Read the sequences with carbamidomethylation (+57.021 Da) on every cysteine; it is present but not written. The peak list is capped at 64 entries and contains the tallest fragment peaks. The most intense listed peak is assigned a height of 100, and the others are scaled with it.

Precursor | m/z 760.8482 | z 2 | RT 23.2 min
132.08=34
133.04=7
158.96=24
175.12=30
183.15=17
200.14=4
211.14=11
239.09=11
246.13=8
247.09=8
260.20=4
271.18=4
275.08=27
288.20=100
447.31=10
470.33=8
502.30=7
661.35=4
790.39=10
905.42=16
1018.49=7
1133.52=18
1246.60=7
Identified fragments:
175.12	y1+ +R
661.35	y5+
790.39	y6+ +E
905.42	y7+ +D
1018.49	y8+ +I
1133.52	y9+ +D
1246.60	y10+ +I
275.08	b2+ +NC
247.09	a2+
133.04	imm. C(cam)
Ranked matches:
  NCIDIDECLVNR, near certain, 99%
Formula: C60H101N19O23S2 | Calculated mass: 1519.6759 Da | Precursor mass error: +3.9 ppm | Share of listed intensity explained: 35% | Bonds covered: 7 of 11 | Taxon: Equus caballus | Precursor neutral mass: 1519.682 Da

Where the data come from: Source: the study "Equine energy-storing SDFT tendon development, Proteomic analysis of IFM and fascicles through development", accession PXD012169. Species sampled: Equus caballus. The sample: material: superficial digital flexor tendon interfascicular matrix; time: foetus (6-9 months gestation). The sample was digested using trypsin. The mass spectrometer was Q Exactive.